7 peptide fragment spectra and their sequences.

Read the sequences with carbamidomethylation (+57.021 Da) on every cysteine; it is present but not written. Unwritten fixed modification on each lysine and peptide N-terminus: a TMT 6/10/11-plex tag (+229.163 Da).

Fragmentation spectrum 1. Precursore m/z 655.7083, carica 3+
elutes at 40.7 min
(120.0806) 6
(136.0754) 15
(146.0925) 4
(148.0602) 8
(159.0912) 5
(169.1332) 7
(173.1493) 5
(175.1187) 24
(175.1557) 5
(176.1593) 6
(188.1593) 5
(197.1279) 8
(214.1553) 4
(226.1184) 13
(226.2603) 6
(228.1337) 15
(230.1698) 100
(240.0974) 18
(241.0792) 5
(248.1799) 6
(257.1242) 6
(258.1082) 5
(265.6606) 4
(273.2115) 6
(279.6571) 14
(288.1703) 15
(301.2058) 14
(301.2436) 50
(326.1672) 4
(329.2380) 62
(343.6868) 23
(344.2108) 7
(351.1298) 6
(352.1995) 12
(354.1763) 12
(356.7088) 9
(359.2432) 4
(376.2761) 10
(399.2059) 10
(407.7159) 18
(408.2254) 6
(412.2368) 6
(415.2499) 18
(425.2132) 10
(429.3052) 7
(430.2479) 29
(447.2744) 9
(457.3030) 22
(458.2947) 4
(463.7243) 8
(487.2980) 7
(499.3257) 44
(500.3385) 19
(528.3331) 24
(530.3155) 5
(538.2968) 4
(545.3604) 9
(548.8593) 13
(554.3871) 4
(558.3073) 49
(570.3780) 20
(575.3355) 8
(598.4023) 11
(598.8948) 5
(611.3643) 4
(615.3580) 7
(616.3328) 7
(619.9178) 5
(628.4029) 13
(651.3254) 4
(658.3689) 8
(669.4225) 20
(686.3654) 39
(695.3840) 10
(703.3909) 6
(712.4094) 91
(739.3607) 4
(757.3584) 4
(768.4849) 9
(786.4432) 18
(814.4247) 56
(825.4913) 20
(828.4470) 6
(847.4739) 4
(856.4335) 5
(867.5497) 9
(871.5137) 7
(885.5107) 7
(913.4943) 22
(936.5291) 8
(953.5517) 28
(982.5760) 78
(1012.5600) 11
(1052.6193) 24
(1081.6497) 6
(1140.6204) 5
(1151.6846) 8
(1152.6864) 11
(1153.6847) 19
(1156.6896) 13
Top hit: AEQQQVVQIPQQALR
How sure: 0.99
Chemical formula: C82[13C]4H146N25[15N]O26 | Calculated monoisotopic mass: 1964.1006 Da | Explained intensity: 42% | Observed mass: 1964.103 Da
What each peak is:
- 230.1698: cleaved tag
- 712.4094: y6
- 814.4247: b5
- 558.3073: b3
- 686.3654: b4
- 430.2479: b2
- 953.5517: y8
- 1052.6193: y9
- 175.1187: y1
- 913.4943: b6
- 825.4913: y7
- 301.2058: b1
- 354.1763: int. PQQ
- 1152.6864: y10 13C
- 1012.5600: b7
- 695.3840: y6-17
- 425.2132: int. PQQA
- 356.7088: y6^2+
- 658.3689: a4
- 1151.6846: y10
- 936.5291: y8-17
- 615.3580: y5
- 487.2980: y4
- 412.2368: b2-18
- 273.2115: a1
- 530.3155: a3
- 1140.6204: b8
- 538.2968: int. PQQAL
- 359.2432: y3

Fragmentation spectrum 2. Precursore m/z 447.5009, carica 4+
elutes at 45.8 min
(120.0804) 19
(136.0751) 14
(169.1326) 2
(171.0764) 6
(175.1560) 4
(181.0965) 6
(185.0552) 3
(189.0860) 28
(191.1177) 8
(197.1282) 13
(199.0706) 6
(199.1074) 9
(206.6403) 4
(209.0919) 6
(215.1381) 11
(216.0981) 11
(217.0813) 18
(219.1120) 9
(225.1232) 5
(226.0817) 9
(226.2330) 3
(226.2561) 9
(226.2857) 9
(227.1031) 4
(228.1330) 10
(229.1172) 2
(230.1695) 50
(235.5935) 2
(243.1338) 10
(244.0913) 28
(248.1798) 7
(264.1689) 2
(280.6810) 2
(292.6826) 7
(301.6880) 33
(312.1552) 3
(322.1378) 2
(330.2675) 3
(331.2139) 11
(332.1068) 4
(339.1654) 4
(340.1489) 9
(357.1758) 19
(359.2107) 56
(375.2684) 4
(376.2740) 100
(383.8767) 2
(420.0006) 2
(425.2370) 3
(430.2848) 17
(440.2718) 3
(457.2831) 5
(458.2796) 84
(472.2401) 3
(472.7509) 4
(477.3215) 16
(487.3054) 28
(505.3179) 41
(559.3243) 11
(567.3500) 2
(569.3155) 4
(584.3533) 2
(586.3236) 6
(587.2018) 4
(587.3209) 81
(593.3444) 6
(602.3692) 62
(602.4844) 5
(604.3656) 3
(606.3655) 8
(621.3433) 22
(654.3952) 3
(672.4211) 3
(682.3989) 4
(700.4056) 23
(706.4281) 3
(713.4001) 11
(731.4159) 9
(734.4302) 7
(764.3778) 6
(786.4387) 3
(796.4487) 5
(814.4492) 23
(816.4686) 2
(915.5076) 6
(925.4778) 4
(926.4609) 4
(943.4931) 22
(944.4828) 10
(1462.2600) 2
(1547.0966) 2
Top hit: EVELNELEPEK
How sure: 0.99
Chemical formula: C73[13C]8H133N15[15N]2O27 | Calculated monoisotopic mass: 1785.9766 Da | Explained intensity: 70% | Observed mass: 1785.974 Da
What each peak is:
- 376.2740: y1
- 458.2796: b2
- 587.3209: b3
- 602.3692: y3
- 359.2107: b1
- 230.1695: cleaved tag
- 505.3179: y2
- 301.6880: y3^2+
- 244.0913: int. NE
- 487.3054: y2-18
- 700.4056: b4
- 814.4492: b5
- 943.4931: b6
- 357.1758: int. ELN
- 430.2848: a2
- 216.0981: int. NE-28
- 331.2139: a1
- 559.3243: a3
- 713.4001: y4-18
- 215.1381: int. EL-28
- 243.1338: int. EL
- 228.1330: int. LN
- 199.1074: int. EP-28
- 731.4159: y4
- 226.0817: int. NE-18
- 292.6826: y3-18^2+
- 209.0919: int. EP-18
- 225.1232: int. EL-18
- 339.1654: int. ELN-18
- 926.4609: b6-17
- 682.3989: b4-18
- 925.4778: b6-18
- 227.1031: int. EP
- 569.3155: b3-18
- 440.2718: b2-18
- 584.3533: y3-18
- 229.1172: int. VE

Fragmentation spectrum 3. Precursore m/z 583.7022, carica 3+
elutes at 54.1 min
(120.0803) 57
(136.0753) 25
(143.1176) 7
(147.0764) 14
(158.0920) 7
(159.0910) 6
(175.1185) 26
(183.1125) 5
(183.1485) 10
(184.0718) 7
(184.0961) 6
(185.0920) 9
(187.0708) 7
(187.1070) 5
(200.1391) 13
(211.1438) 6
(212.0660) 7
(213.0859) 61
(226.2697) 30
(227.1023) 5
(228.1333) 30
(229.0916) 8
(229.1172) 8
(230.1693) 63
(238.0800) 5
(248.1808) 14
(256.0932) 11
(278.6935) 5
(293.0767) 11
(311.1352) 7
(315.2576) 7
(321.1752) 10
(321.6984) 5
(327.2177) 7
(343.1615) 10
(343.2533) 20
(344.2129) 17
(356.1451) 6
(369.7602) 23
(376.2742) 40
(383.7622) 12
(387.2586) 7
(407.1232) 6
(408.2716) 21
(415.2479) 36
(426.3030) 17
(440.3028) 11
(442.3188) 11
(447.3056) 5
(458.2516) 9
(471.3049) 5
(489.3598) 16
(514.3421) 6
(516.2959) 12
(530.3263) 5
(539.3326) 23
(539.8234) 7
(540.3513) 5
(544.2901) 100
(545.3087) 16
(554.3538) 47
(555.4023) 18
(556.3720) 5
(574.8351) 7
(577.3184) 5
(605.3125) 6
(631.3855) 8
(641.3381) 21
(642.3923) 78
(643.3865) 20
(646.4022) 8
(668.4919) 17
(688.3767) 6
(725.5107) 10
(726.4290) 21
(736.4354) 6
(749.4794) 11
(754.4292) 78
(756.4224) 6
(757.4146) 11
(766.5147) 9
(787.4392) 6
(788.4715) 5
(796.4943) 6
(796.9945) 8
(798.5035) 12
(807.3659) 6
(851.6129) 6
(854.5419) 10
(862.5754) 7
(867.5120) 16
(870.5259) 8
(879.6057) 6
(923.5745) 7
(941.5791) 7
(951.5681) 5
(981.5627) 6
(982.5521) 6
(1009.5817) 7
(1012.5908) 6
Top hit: RLGPLLLDPSLAVR
How sure: 0.99
Chemical formula: C77[13C]4H142N21[15N]O20 | Calculated monoisotopic mass: 1748.0875 Da | Explained intensity: 22% | Observed mass: 1748.085 Da
What each peak is:
- 642.3923: y6
- 230.1693: cleaved tag
- 554.3538: b8^2+
- 175.1185: y1
- 383.7622: b5^2+
- 749.4794: b5-17
- 440.3028: b6^2+
- 757.4146: y7
- 766.5147: b5
- 646.4022: b10^2+
- 327.2177: b4^2+
- 862.5754: b6-17
- 158.0920: y1-17
- 879.6057: b6
- 278.6935: b3^2+
- 321.6984: y6^2+
- 556.3720: b3

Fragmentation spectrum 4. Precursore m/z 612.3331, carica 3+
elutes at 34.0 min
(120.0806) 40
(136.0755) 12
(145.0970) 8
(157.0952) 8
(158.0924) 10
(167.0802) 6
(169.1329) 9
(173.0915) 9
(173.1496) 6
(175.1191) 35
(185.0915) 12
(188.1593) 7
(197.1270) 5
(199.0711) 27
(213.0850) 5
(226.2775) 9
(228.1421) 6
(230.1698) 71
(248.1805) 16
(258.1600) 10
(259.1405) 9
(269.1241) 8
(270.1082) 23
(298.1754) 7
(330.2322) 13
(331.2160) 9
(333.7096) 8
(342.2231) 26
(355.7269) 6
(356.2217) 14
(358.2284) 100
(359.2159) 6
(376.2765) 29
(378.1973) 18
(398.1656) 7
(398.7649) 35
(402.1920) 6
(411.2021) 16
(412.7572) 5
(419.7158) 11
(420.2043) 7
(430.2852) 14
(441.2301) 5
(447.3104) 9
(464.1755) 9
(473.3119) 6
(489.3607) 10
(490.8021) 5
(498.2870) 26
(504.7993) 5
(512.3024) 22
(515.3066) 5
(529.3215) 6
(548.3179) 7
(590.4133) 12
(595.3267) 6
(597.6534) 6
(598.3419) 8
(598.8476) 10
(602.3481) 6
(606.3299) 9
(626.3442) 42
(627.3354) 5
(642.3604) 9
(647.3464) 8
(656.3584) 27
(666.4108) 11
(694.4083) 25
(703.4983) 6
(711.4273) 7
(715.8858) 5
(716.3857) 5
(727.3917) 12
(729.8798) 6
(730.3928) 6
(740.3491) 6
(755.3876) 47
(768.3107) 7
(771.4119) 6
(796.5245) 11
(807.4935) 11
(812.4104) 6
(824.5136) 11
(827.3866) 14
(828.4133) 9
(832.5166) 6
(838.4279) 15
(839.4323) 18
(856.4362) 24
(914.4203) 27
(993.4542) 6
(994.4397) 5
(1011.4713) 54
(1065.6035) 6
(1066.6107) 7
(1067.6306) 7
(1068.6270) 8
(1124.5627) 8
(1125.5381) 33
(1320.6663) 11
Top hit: ERPVLPSSESFTTR
How sure: 0.99
Chemical formula: C77[13C]4H132N21[15N]O26 | Calculated monoisotopic mass: 1833.9788 Da | Explained intensity: 37% | Observed mass: 1833.977 Da
What each peak is:
- 230.1698: cleaved tag
- 1011.4713: y9
- 120.0806: imm(F)
- 175.1191: y1
- 656.3584: b10^2+
- 914.4203: y8
- 498.2870: b2-17
- 694.4083: b4-17
- 827.3866: y7
- 356.2217: b4^2+
- 796.5245: a5
- 807.4935: b5-17
- 824.5136: b5
- 1320.6663: y12
- 158.0924: y1-17
- 258.1600: b2^2+
- 331.2160: a1
- 606.3299: p-18^3+
- 259.1405: y2-17
- 647.3464: b10-18^2+
- 1124.5627: y10
- 298.1754: b3-17^2+
- 711.4273: b4
- 548.3179: b8^2+
- 359.2159: b1
- 771.4119: b12-18^2+
- 730.3928: y13-17^2+
- 740.3491: y6
- 993.4542: y9-18
- 729.8798: b11^2+
- 595.3267: b3-17
- 412.7572: b5^2+
- 515.3066: b2
- 504.7993: b7^2+
- 994.4397: y9-17

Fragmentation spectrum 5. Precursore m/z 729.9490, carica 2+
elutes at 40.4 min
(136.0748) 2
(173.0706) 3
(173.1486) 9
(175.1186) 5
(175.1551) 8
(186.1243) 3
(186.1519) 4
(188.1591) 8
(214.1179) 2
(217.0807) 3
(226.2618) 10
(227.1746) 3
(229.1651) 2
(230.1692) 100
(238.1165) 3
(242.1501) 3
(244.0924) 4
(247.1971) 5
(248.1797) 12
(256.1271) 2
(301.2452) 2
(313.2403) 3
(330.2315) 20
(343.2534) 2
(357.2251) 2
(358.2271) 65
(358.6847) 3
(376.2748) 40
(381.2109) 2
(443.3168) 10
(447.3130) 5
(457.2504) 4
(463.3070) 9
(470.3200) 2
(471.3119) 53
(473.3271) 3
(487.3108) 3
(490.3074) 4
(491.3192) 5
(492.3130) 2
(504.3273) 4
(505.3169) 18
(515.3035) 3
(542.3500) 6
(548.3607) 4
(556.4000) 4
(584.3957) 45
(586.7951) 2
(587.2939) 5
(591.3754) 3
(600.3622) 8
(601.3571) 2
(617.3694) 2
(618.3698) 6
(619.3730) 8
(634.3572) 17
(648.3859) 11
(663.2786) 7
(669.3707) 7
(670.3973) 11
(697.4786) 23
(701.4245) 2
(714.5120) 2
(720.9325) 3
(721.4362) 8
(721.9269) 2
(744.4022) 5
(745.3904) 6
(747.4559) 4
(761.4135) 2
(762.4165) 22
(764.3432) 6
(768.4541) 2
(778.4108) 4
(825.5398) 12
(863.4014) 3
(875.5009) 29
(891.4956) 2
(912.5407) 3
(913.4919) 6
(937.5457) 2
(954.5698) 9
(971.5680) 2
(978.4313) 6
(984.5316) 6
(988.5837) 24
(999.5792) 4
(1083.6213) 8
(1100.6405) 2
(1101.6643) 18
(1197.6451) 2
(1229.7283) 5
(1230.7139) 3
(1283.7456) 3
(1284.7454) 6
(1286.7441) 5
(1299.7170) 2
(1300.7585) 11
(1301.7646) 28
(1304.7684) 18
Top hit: QILLQEEK
How sure: 0.99
Chemical formula: C60[13C]8H117N13[15N]2O19 | Calculated monoisotopic mass: 1457.8859 Da | Explained intensity: 59% | Observed mass: 1457.883 Da
What each peak is:
- 230.1692: cleaved tag
- 358.2271: b1
- 471.3119: b2
- 584.3957: b3
- 376.2748: y1
- 875.5009: y5
- 988.5837: y6
- 697.4786: b4
- 762.4165: y4
- 330.2315: a1
- 1101.6643: y7
- 505.3169: y2
- 634.3572: y3
- 825.5398: b5
- 443.3168: a2
- 1083.6213: b7
- 721.4362: p-17^2+
- 745.3904: y4-17
- 744.4022: y4-18
- 556.4000: a3
- 487.3108: y2-18
- 227.1746: int. IL
- 242.1501: int. LQ
- 937.5457: b6-17

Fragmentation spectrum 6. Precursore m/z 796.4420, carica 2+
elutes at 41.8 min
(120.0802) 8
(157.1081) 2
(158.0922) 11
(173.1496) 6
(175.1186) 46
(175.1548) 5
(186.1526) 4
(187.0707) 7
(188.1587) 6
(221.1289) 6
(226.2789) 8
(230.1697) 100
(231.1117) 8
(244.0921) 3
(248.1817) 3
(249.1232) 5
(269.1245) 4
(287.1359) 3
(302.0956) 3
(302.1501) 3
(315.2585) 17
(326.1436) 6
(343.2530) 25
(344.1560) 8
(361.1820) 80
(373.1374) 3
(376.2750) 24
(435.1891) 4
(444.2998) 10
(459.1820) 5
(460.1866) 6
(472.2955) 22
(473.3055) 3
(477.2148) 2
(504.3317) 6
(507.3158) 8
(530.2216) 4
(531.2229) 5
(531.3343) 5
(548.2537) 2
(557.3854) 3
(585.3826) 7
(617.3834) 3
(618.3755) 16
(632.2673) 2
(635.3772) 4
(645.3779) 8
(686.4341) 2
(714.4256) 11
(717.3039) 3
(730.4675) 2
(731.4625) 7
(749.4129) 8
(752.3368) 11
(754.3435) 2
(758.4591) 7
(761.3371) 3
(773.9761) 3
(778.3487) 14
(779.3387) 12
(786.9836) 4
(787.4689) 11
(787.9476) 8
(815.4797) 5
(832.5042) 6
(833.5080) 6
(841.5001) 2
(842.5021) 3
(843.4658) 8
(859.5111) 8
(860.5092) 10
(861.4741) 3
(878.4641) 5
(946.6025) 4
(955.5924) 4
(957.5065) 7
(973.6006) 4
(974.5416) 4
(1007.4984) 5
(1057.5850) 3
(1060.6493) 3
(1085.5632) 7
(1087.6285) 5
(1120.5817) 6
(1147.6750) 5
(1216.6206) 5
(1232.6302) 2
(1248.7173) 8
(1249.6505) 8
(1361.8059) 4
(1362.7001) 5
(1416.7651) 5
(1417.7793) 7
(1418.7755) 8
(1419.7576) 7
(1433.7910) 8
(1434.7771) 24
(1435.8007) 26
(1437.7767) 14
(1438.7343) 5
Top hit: LELEENQMK
How sure: 0.99
Chemical formula: C63[13C]8H120N14[15N]2O22S | Calculated monoisotopic mass: 1590.8693 Da | Explained intensity: 33% | Observed mass: 1590.869 Da
What each peak is:
- 230.1697: cleaved tag
- 343.2530: b1
- 376.2750: y1
- 472.2955: b2
- 315.2585: a1
- 714.4256: b4
- 444.2998: a2
- 507.3158: y2
- 843.4658: b5
- 1249.6505: y8
- 749.4129: y4
- 1085.5632: b7
- 585.3826: b3
- 957.5065: b6
- 1120.5817: y7
- 1216.6206: b8
- 1007.4984: y6
- 878.4641: y5
- 635.3772: y3
- 373.1374: int. EEN
- 557.3854: a3

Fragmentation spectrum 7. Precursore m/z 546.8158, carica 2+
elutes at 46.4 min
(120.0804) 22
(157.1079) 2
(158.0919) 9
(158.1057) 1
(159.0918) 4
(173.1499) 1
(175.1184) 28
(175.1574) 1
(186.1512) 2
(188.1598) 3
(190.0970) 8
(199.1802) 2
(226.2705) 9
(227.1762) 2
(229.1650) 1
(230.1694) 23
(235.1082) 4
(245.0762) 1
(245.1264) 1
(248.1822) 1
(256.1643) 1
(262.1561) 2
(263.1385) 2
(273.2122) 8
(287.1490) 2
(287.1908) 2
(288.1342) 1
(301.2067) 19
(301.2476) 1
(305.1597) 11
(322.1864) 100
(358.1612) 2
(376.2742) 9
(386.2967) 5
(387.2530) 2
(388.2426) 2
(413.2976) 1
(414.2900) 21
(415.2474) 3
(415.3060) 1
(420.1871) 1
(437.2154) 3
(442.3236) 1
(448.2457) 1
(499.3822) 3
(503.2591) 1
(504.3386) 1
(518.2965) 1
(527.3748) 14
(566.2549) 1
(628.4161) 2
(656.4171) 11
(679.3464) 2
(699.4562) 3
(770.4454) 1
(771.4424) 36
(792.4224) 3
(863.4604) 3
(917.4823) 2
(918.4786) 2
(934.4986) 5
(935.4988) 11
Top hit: ALLEDFR
How sure: 0.99
Chemical formula: C47[13C]4H82N11[15N]O14 | Calculated monoisotopic mass: 1091.6178 Da | Explained intensity: 76% | Observed mass: 1091.617 Da
What each peak is:
- 322.1864: y2
- 771.4424: b5
- 175.1184: y1
- 230.1694: cleaved tag
- 120.0804: imm(F)
- 414.2900: b2
- 301.2067: b1
- 527.3748: b3
- 305.1597: y2-17
- 656.4171: b4
- 158.0919: y1-17
- 273.2122: a1
- 386.2967: a2
- 792.4224: y6
- 437.2154: y3
- 499.3822: a3
- 157.1079: y1-18
- 227.1762: int. LL
- 199.1802: int. LL-28
- 358.1612: int. LED
- 566.2549: y4
- 245.0762: int. ED
- 420.1871: y3-17

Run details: The sample comes from Homo sapiens. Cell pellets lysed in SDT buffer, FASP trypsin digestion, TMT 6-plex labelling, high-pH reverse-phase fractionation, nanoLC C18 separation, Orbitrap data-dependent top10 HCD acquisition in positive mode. Protease used: trypsin. Fragment spectra were generated by HCD and measured on Orbitrap Fusion.